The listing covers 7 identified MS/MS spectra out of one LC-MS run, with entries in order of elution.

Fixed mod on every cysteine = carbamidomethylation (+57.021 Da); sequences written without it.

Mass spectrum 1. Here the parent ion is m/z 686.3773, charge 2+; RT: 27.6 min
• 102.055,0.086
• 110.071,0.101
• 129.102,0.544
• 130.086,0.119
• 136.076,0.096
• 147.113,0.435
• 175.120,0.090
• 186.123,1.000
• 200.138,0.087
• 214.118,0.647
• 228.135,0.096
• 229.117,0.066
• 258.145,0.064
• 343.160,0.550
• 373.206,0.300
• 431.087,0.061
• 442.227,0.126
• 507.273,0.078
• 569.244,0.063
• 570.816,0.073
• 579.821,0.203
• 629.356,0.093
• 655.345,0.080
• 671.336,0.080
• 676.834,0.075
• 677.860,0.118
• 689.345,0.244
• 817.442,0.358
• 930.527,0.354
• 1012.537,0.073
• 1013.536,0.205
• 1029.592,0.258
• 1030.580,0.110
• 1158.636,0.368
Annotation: 147.113 [y1 +K] | 689.345 [y6] | 817.442 [y7 +K] | 930.527 [y8 +L] | 1029.592 [y9 +V] | 1158.636 [y10 +E] | 579.821 [y10++] | 629.356 [y11++ +V] | 214.118 [b2 +NV] | 343.160 [b3 +E] | 442.227 [b4 +V] | 129.102 [y1-H2O] | 130.086 [y1-NH3] | 671.336 [y6-H2O] | 570.816 [y10-H2O++] | 186.123 [a2] | 677.860 [prec-NH3++] | 229.117 [int. VE] | 102.055 [immonium E]
What it could be:
1) NVEVLKDQEAVK 0.99
Bond coverage: 7 of 11
Observed mass: 1370.740 Da

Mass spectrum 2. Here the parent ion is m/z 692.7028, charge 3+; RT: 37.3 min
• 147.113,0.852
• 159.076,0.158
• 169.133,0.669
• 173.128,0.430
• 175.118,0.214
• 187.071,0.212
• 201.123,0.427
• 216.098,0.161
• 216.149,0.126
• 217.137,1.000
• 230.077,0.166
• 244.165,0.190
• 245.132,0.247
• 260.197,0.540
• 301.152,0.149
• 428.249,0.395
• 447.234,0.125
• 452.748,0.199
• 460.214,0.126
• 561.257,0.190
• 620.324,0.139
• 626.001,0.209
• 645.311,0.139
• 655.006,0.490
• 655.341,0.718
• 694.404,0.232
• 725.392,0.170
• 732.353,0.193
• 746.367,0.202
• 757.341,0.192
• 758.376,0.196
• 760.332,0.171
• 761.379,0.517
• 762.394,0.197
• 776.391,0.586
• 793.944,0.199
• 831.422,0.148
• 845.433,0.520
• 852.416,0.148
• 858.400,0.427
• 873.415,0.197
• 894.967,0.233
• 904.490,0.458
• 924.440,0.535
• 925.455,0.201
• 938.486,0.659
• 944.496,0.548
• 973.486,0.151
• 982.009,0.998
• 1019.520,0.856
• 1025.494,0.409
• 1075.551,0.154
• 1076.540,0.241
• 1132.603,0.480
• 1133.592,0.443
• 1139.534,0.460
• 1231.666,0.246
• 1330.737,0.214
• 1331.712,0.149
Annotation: 147.113 [y1 +K] | 260.197 [y2 +I] | 776.391 [y6] | 904.490 [y7 +K] | 452.748 [y7++] | 1019.520 [y8 +D] | 1132.603 [y9 +L] | 1231.666 [y10 +V] | 1330.737 [y11 +V] | 793.944 [y13++ +KQ] | 894.967 [y15++ +SD] | 938.486 [y16++ +S] | 626.001 [y16+++] | 982.009 [y17++ +S] | 655.006 [y17+++] | 201.123 [b2 +IS] | 746.367 [b7] | 845.433 [b8 +V] | 944.496 [b9 +V] | 852.416 [b15++] | 758.376 [y6-H2O] | 973.486 [y17-NH3++] | 173.128 [a2] | 655.341 [y17+++ iso1]
What it could be:
1) ISSSDKQVVLDKCNEIIK 0.99
Bond coverage: 13 of 17
Observed mass: 2075.087 Da

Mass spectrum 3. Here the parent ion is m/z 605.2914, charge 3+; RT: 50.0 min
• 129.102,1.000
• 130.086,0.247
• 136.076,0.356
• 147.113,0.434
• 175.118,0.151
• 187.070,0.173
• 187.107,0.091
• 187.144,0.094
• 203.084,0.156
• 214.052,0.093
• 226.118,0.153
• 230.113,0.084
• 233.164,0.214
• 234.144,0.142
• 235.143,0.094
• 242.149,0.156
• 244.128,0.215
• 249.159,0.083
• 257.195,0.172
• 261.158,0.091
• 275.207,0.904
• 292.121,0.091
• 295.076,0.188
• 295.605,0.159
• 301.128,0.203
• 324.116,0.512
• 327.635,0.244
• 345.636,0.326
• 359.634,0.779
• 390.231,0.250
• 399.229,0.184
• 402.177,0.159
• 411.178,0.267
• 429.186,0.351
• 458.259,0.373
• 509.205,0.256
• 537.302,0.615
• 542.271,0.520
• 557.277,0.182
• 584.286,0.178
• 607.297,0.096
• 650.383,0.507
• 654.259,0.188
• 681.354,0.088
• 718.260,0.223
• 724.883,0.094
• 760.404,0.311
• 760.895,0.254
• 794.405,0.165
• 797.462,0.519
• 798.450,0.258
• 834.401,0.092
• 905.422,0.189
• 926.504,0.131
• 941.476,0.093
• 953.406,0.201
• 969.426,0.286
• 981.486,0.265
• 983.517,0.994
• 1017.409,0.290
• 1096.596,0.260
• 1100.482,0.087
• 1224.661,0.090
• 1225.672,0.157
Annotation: 147.113 [y1 +K] | 275.207 [y2 +K] | 390.231 [y3 +D] | 537.302 [y4 +F] | 650.383 [y5 +L] | 797.462 [y6 +F] | 399.229 [y6++] | 926.504 [y7 +E] | 983.517 [y8 +G] | 1096.596 [y9 +L] | 1224.661 [y11 +GA] | 681.354 [y12++ +H] | 724.883 [y13++ +S] | 760.404 [y14++ +A] | 295.076 [b2 +M[Oxidation]M[Oxidation]] | 295.605 [b5++ +ASH] | 324.116 [b6++ +G] | 718.260 [b7 +A] | 359.634 [b7++] | 1017.409 [b10 +LGE] | 509.205 [b10++] | 129.102 [y1-H2O] | 130.086 [y1-NH3] | 257.195 [y2-H2O] | 187.107 [y3-NH3++] | 654.259 [b7-CH4SO] | 953.406 [b10-CH4SO] | 1100.482 [b11-CH4SO] | 187.070 [int. GE] | 233.164 [int. FL-CO] | 242.149 [int. GAL] | 244.128 [int. DK] | 261.158 [int. FL]
What it could be:
1) M[Oxidation]M[Oxidation]ASHGALGEFLFDKK 0.99
Bond coverage: 14 of 15
Observed mass: 1812.852 Da

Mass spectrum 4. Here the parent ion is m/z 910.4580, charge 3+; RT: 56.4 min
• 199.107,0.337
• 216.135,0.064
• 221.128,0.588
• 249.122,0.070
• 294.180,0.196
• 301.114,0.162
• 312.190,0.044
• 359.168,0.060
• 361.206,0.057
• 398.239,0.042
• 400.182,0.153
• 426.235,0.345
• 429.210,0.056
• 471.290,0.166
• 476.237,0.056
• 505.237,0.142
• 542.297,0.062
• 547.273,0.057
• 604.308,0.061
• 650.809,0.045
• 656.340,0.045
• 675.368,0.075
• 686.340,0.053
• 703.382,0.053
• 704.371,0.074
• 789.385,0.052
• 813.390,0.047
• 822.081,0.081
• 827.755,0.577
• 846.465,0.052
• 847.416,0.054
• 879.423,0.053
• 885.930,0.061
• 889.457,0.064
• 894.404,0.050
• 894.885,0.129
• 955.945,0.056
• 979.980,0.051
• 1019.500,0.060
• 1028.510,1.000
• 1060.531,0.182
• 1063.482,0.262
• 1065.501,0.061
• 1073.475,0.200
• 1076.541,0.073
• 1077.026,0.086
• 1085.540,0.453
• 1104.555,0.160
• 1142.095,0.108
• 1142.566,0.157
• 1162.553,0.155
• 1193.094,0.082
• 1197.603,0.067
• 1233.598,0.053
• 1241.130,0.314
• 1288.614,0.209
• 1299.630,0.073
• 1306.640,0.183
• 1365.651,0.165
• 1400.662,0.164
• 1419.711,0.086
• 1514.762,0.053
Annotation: 361.206 [y3 +VDK] | 476.237 [y4 +D] | 547.273 [y5 +A] | 675.368 [y6 +K] | 847.416 [y8 +GD] | 1063.482 [y10 +SE] | 1162.553 [y11 +V] | 1299.630 [y12 +H] | 1400.662 [y13 +T] | 885.930 [y17++] | 979.980 [y19++ +ST] | 1028.510 [y20++ +P] | 1085.540 [y21++ +N] | 1142.095 [y22++ +I] | 1241.130 [y24++ +PT] | 827.755 [y24+++] | 249.122 [b2 +TF] | 1076.541 [y21-H2O++] | 1077.026 [y21-NH3++] | 429.210 [b4-H2O] | 542.297 [b5-H2O] | 656.340 [b6-H2O] | 1019.500 [b20-NH3++] | 221.128 [a2] | 199.107 [int. PT] | 294.180 [int. PTI-H2O] | 312.190 [int. PTI] | 400.182 [int. NPST] | 426.235 [int. PTIN]
What it could be:
1) TFPTINPSTGTVITHVSEGDKADVDK 0.99
Bond coverage: 15 of 25
Observed mass: 2728.352 Da

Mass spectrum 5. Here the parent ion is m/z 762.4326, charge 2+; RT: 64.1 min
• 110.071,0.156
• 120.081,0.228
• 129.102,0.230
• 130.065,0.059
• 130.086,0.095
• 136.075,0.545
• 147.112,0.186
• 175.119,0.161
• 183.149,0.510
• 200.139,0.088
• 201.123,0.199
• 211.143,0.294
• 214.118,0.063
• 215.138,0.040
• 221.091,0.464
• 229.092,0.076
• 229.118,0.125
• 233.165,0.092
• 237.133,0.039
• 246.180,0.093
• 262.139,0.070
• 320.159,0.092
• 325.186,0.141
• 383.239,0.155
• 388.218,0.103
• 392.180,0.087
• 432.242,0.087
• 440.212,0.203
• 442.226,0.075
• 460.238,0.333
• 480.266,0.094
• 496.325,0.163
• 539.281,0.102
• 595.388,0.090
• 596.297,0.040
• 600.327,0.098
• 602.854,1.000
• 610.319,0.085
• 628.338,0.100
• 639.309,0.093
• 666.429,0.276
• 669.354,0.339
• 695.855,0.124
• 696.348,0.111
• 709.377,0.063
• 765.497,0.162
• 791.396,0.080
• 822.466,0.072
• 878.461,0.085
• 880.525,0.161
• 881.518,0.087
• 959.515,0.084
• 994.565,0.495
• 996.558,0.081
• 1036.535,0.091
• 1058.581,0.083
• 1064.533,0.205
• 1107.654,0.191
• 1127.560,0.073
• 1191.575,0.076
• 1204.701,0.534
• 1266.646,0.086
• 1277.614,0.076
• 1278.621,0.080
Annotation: 147.112 [y1 +K] | 246.180 [y2 +V] | 383.239 [y3 +H] | 496.325 [y4 +L] | 595.388 [y5 +V] | 666.429 [y6 +A] | 765.497 [y7 +V] | 880.525 [y8 +D] | 994.565 [y9 +N] | 1107.654 [y10 +L] | 1204.701 [y11 +P] | 602.854 [y11++] | 221.091 [b2 +YG] | 320.159 [b3 +V] | 129.102 [y1-H2O] | 130.086 [y1-NH3] | 183.149 [int. PL-CO] | 211.143 [int. PL] | 237.133 [int. HV] | 325.186 [int. PLN] | 440.212 [int. PLND] | 442.226 [int. LNDV] | 539.281 [int. PLNDV] | 610.319 [int. PLNDVA] | 110.071 [immonium H] | 136.075 [immonium Y]
What it could be:
1) YGVPLNDVAVLHVK 0.99
Bond coverage: 12 of 13
Observed mass: 1522.851 Da

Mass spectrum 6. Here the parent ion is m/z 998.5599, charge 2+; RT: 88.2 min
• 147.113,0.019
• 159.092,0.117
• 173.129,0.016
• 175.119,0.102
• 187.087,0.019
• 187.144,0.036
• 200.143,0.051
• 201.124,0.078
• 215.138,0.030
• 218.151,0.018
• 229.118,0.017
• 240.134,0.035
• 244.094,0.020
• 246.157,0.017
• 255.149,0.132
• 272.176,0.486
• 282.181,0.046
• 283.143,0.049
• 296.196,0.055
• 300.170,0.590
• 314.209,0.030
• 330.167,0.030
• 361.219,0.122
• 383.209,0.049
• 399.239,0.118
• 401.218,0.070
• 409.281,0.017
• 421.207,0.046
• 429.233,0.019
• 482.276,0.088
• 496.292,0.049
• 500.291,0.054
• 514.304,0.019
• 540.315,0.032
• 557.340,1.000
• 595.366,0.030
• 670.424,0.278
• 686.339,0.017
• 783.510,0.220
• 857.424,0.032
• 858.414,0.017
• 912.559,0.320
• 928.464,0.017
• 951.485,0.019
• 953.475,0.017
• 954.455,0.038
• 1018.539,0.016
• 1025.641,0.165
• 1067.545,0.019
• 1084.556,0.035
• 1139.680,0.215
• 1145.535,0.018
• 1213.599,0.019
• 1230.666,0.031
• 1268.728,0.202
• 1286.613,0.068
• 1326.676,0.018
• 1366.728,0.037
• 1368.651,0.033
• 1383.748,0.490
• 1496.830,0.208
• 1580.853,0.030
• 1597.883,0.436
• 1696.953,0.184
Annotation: 175.119 [y1 +R] | 361.219 [y3 +SV] | 557.340 [y5 +PV] | 670.424 [y6 +L] | 783.510 [y7 +L] | 912.559 [y8 +E] | 1025.641 [y9 +L] | 1139.680 [y10 +N] | 1268.728 [y11 +E] | 1383.748 [y12 +D] | 1496.830 [y13 +L] | 1597.883 [y14 +T] | 1696.953 [y15 +V] | 300.170 [b2 +WL] | 399.239 [b3 +V] | 500.291 [b4 +T] | 1084.556 [b9] | 1213.599 [b10 +E] | 540.315 [y5-NH3] | 1366.728 [y12-NH3] | 1580.853 [y14-NH3] | 482.276 [b4-H2O] | 595.366 [b5-H2O] | 953.475 [b8-H2O] | 954.455 [b8-NH3] | 1067.545 [b9-NH3] | 272.176 [a2] | 173.129 [int. VT-CO] | 187.144 [int. TL-CO] | 201.124 [int. VT] | 215.138 [int. TL] | 229.118 [int. LD] | 244.094 [int. EN] | 296.196 [int. LVT-H2O] | 314.209 [int. LVT] | 330.167 [int. TLD] | 429.233 [int. VTLD] | 159.092 [immonium W]
What it could be:
1) WLVTLDENLELLPVSVR 0.99
Bond coverage: 13 of 16
Observed mass: 1995.105 Da

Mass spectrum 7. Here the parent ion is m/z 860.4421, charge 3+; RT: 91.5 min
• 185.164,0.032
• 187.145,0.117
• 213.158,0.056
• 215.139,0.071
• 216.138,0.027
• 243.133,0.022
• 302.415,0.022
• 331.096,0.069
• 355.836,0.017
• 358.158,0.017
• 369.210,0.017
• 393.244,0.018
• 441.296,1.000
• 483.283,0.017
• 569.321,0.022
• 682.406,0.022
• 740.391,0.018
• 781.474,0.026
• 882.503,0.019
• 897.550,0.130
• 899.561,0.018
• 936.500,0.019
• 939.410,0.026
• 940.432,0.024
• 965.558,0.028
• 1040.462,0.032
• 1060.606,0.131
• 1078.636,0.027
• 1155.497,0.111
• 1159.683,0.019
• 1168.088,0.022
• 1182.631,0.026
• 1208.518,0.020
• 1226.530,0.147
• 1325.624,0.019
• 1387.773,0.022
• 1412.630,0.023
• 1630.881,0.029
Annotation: 393.244 [y3 +FVK] | 939.410 [y7] | 1040.462 [y8 +T] | 1155.497 [y9 +D] | 1226.530 [y10 +A] | 1325.624 [y11 +V] | 1412.630 [y12 +S] | 213.158 [b2 +LV] | 682.406 [b6] | 781.474 [b7 +V] | 1208.518 [y10-H2O] | 965.558 [b9-H2O] | 1078.636 [b10-H2O] | 185.164 [a2]
What it could be:
1) LVLEQVVTTIASVADTCEEQFVK 0.90
Bond coverage: 10 of 22
Observed mass: 2578.304 Da

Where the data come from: The analysed material came from Nasonia vitripennis. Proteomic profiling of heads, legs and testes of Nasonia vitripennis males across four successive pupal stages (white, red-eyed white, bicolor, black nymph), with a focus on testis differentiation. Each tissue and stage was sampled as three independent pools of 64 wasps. Proteolysis: trypsin. Analysis was carried out on Q Exactive HF.